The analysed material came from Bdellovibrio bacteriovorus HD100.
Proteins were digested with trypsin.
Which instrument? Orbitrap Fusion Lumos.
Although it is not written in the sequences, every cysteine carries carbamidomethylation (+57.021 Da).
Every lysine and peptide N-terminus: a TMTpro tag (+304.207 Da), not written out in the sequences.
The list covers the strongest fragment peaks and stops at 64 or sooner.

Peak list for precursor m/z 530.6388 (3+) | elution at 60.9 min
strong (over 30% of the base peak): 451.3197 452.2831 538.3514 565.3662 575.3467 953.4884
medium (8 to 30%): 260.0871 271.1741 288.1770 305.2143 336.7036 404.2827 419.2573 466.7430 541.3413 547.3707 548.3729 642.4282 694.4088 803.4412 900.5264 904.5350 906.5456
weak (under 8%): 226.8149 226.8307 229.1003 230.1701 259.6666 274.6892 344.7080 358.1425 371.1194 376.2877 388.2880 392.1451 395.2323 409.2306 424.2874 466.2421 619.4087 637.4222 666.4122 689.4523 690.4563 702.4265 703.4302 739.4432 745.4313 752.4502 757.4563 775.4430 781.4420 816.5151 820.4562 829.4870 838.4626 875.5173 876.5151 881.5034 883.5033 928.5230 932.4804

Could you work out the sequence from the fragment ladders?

The precursor at m/z 530.6388, charge 3+, has a neutral mass of 1588.895 Da.

Beginning at water plus a proton (19.018), read the y ions from the C-terminus:
y1 451.3197: +432.3019 = K(+304.21)
y2 538.3514: +87.0317 = S
y3 637.4222: +99.0708 = V
y4 752.4502: +115.0280 = D
From the last y ion to the intact peptide (MH+): 837.45 = a gap, left open

b ions in order from the N-terminus, measured from a proton (1.007):
b1 452.2831: +451.2758 = F with the terminal +304.21
b2 565.3662: +113.0831 = L/I
b3 694.4088: +129.0426 = E
b4 781.4420: +87.0332 = S
b5 838.4626: +57.0206 = G
b6 953.4884: +115.0258 = D
Remainder from the last b ion to MH+ minus water: 618.40 = a gap, left open

It matches FIESGDVSK, which is 1588.896 Da by calculation. These steps cannot tell L from I.

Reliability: near certain, 99%
Ions assigned:
internal-SGD	260.0871
tag ion	305.2143
a1	424.2874
y1	451.3197
b1	452.2831
y2	538.3514
b2	565.3662
y3-H2O	619.4087
y3	637.4222
a3	666.4122
b3	694.4088
y4	752.4502
b4	781.4420
b5-H2O	820.4562
b5	838.4626
b6	953.4884